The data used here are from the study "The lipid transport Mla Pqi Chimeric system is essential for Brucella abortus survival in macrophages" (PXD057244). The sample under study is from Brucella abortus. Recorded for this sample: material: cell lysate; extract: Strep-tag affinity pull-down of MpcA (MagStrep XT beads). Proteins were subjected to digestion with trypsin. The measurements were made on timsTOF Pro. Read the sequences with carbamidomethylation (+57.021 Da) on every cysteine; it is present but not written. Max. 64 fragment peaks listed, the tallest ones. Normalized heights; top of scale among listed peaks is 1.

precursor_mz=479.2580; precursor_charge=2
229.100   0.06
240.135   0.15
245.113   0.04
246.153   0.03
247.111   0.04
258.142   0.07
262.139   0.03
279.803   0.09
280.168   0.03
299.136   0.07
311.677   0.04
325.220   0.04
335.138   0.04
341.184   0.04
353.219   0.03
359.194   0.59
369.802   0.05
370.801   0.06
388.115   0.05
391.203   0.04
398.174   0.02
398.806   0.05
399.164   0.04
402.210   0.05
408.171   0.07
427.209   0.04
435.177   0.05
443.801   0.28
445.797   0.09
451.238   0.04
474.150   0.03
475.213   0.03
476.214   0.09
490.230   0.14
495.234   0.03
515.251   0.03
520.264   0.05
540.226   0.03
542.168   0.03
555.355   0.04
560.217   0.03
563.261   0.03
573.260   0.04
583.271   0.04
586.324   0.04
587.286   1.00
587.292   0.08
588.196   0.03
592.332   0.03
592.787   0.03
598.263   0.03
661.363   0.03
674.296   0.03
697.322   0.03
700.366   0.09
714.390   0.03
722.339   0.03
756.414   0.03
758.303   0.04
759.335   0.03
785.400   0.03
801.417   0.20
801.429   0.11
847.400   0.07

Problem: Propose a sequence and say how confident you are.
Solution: GVTIPMPDK (very high, 99%)

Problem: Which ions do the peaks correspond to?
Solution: 262.139 y_2, 359.194 y_3, 490.230 y_4, 587.286 y_5, 700.366 y_6, 801.417 y_7, 258.142 b_3, 245.113 y_2-17, 341.184 y_3-18, 240.135 b_3-18, 353.219 b_4-18, 229.100 internal-PM

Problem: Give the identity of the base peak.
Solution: Identity of m/z 587.286: y_5 - the last 5 residues (PMPDK), charge 1+.

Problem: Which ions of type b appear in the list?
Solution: b3.

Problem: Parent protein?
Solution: Lipoprotein, hypothetical (BruAb1_0508, Q57EN5), residues 167 to 175.